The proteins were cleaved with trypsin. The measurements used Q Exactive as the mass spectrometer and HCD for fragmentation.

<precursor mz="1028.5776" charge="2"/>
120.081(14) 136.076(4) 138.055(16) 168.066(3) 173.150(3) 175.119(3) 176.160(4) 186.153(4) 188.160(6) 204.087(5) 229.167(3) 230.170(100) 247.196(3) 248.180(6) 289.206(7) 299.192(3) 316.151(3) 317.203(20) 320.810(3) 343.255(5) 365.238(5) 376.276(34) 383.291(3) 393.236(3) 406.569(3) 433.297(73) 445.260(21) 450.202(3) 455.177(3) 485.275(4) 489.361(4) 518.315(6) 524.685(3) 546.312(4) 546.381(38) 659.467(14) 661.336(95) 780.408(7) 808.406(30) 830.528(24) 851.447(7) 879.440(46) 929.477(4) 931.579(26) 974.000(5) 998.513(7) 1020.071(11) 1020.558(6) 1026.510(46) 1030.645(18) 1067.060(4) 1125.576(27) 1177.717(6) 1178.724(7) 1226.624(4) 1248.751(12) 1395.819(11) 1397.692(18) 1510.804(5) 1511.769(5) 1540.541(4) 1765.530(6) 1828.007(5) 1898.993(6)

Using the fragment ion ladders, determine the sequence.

The precursor has m/z 1028.5776 and charge 2+, which gives a neutral mass of 2055.141 Da.

From the C-terminus, the y series, with water plus one proton (19.018) as its origin:
y1 376.276: +357.258 = K(+229.16)
y2 433.297: +57.021 = G
y3 546.381: +113.084 = L/I
y4 659.467: +113.086 = L/I
y6 830.528: +171.061 = a gap that may be G + N (this step gives no order)
y7 931.579: +101.051 = T
y8 1030.645: +99.066 = V
y9 1177.717: +147.072 = F
y10 1248.751: +71.034 = A
y11 1395.819: +147.068 = F
Subtracting the last y ion from MH+: 660.33 = a gap of unknown composition

b series, N-terminal end first, starting from the mass of a proton (1.007):
b1 317.203: +316.196 = S with the terminal +229.16
b2 445.260: +128.057 = Q
b3 546.312: +101.052 = T
b4 661.336: +115.024 = D
b5 808.406: +147.070 = F
b6 879.440: +71.034 = A
b7 1026.510: +147.070 = F
b8 1125.576: +99.066 = V
b9 1226.624: +101.048 = T
b11 1397.692: +171.068 = a gap that may be G + N (this step gives no order)

The steps fix (+229.16)-SQTDFAFVT<gap 171.068>LLGK(+229.16), where a mass stands for residues that they leave open. Mass does not tell L from I, so L stands for either.

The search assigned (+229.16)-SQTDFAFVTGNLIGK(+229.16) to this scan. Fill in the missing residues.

171.068 = GN (calculated 171.064)
The whole peptide comes to 2055.141 Da, against 2055.141 measured.

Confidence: 99%
Peak assignments:
imm F	120.081
whole tag	230.170
a1	289.206
b1	317.203
y1	376.276
y2	433.297
b2	445.260
a3	518.315
b3	546.312
y3	546.381
y4	659.467
b4	661.336
a5	780.408
b5	808.406
y6	830.528
a6	851.447
b6	879.440
y7	931.579
a7	998.513
parent-NH3^2	1020.071
b7	1026.510
y8	1030.645
b8	1125.576
y9	1177.717
y9 isotope	1178.724
b9	1226.624
y10	1248.751
y11	1395.819
b11	1397.692